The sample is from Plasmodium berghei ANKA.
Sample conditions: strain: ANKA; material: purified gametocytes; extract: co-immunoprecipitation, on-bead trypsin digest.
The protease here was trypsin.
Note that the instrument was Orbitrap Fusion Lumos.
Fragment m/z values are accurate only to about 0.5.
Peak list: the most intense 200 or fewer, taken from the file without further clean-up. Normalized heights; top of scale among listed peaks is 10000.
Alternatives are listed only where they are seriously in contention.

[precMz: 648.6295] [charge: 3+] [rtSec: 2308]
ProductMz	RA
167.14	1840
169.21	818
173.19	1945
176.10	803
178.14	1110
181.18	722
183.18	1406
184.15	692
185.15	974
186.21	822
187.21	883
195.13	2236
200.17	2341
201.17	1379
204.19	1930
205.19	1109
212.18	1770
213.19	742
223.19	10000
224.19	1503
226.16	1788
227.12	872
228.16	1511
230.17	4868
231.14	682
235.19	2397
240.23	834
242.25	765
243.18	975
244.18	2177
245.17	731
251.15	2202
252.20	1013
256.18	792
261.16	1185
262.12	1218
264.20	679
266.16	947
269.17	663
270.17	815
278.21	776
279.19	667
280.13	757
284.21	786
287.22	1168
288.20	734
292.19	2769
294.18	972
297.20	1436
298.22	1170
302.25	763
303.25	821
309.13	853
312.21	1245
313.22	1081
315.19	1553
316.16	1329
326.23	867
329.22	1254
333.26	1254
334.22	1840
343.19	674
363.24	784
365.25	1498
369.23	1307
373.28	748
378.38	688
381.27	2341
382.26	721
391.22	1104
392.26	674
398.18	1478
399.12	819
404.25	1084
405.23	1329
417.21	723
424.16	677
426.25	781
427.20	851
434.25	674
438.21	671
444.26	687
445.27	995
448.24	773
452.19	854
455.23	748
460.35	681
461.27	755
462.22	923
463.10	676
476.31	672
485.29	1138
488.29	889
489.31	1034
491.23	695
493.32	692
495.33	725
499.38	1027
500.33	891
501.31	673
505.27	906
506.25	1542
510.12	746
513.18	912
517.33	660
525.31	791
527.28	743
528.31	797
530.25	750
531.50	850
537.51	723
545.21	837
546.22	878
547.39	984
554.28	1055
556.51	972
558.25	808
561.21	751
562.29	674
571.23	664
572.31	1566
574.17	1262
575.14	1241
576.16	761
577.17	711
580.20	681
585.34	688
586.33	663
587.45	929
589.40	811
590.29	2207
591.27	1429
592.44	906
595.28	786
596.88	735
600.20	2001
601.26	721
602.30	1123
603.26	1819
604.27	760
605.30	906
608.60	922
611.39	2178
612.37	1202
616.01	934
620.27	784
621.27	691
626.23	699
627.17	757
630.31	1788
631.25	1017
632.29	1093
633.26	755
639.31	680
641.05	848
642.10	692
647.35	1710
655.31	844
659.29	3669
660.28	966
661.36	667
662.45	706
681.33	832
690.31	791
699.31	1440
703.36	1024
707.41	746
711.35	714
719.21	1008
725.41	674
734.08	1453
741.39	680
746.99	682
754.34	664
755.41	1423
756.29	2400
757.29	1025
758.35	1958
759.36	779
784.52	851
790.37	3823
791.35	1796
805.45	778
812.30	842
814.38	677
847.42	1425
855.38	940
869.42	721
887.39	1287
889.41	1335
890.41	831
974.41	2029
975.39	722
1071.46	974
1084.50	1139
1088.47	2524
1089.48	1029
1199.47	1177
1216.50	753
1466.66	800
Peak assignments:
y2	261.16
y3	398.18
y4	485.29
y5	572.31
y6	659.29
y7	758.35
y8	887.39
y8 2+	444.26
y9	974.41
y10	1088.47
y11	1216.50
y12 2+	690.31
y13	1466.66
y13 2+	734.08
y14 2+	790.37
y15 2+	847.42
b2	251.15
y5-H2O	554.28
y8-H2O	869.42
a2	223.19
y6 13C	660.28
y7 13C	759.36
y9 13C	975.39
y10 13C	1089.48
Assignment: SYNLSYQNSEVSSSHNK
Reliability: very high, 99%
Mods: none
Share of listed intensity explained: 19%
Backbone bonds with an ion: 14 of 16
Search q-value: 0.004
Taxon: Plasmodium berghei
Precursor neutral mass: 1942.867 Da